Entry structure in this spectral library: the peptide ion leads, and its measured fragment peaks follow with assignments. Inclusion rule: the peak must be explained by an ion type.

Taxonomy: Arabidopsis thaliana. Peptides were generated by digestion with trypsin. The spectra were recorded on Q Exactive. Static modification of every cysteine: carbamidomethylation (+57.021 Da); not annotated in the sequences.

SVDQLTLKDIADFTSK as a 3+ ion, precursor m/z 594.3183
440.213 8 (y8-NH3(2+))
482.263 14 (y4)
512.769 5 (y9(2+))
597.293 9 (y5)
619.840 12 (y11(2+))
668.324 17 (y6)
676.383 13 (y12(2+))
731.903 15 (y13-NH3(2+))
740.406 10 (y13(2+))
757.416 3 (b7)
781.409 10 (y7)
788.911 15 (y14-H2O(2+))
797.929 100 (y14(2+))
847.461 7 (y15(2+))
878.437 3 (y8-H2O)
896.440 25 (y8)
1000.547 7 (b9)
1024.536 31 (y9)
1137.619 21 (y10)
1238.666 26 (y11)
1351.753 7 (y12)
Posterior probability: 0.99

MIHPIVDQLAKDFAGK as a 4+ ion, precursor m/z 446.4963
368.705 8 (y7(2+))
422.243 23 (y4)
425.243 16 (y8(2+))
467.932 21 (y13(3+))
480.763 27 (y9-NH3(2+))
489.277 7 (y9(2+))
537.266 37 (y5)
546.787 30 (y10(2+))
553.302 8 (PIVDQ internal)
592.328 17 (b5)
596.322 50 (y11(2+))
652.861 15 (y12(2+))
665.366 36 (y6)
701.391 100 (y13(2+))
736.402 47 (y7)
849.489 30 (y8)
1092.564 30 (y10)
1191.637 47 (y11)
Posterior probability: 0.99

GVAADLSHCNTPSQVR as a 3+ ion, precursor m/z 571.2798
549.761 50 (y9(2+))
586.331 59 (y5)
593.279 26 (y10(2+))
649.814 25 (y11(2+))
707.329 49 (y12(2+))
778.365 100 (y14(2+))
801.421 17 (y7)
961.454 59 (y8)
1098.499 15 (y9)
1185.553 17 (y10)
Posterior probability: 0.99

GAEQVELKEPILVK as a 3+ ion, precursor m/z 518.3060
470.315 27 (y8(2+))
525.838 34 (y9-H2O(2+))
534.844 24 (y9(2+))
569.403 65 (y5)
584.375 47 (y10(2+))
639.399 75 (y11-H2O(2+))
648.404 28 (y11(2+))
680.440 17 (y6-H2O)
698.447 53 (y6)
703.913 80 (y12-H2O(2+))
712.930 100 (y12(2+))
826.542 47 (y7)
838.431 12 (b8-NH3)
939.633 45 (y8)
1068.665 46 (y9)
1167.739 16 (y10)
Posterior probability: 0.99

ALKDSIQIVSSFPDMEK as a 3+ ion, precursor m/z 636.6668
378.715 18 (b7(2+))
407.197 11 (y3)
473.170 15 (PDME internal)
515.282 5 (b5)
601.266 6 (y5-H2O)
619.278 71 (y5)
628.373 19 (b6)
739.410 9 (b7-NH3)
756.429 55 (b7)
766.341 23 (y6)
851.490 6 (b8-H2O)
853.376 28 (y7)
869.513 39 (b8)
940.412 100 (y8)
1039.476 44 (y9)
1152.572 11 (y10)
Posterior probability: 0.99

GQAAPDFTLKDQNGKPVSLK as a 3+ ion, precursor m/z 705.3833
543.352 17 (y5)
607.347 4 (y11(2+))
728.478 3 (y7)
787.957 15 (y14(2+))
845.464 6 (y15(2+))
884.981 15 (y16-H2O(2+))
893.991 100 (y16(2+))
929.507 20 (y17(2+))
965.028 36 (y18(2+))
970.568 3 (y9)
1085.595 11 (y10)
1213.710 13 (y11)
Posterior probability: 0.99